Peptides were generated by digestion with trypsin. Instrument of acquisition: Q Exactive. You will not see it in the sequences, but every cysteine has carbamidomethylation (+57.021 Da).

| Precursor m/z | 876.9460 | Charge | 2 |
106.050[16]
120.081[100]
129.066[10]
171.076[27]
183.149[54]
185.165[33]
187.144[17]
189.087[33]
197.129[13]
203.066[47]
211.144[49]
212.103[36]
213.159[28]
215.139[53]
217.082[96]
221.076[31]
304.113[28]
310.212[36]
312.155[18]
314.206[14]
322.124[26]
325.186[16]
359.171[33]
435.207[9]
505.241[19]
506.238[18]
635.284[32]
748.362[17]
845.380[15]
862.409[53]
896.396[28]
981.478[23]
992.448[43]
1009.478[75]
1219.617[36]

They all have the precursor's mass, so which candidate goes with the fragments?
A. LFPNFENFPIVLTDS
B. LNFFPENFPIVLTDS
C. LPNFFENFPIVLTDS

Best fit: C

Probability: 0.99
Peak identities: 106.050 (y1); 221.076 (y2); 322.124 (y3); 435.207 (y4); 211.144 (b2); 325.186 (b3); 748.362 (b6); 862.409 (b7); 1009.478 (b8); 1219.617 (b10); 203.066 (y2-H2O); 304.113 (y3-H2O); 845.380 (b7-NH3); 992.448 (b8-NH3); 183.149 (a2); 981.478 (a8); 185.165 (internal IV-CO); 187.144 (internal LT-CO); 189.087 (internal TD-CO); 197.129 (internal LT-H2O); 212.103 (internal PN); 213.159 (internal IV); 215.139 (internal LT); 217.082 (internal TD); 310.212 (internal PIV); 314.206 (internal VLT); 359.171 (internal PNF); 506.238 (internal PNFF); 635.284 (internal PNFFE); 120.081 (imm F)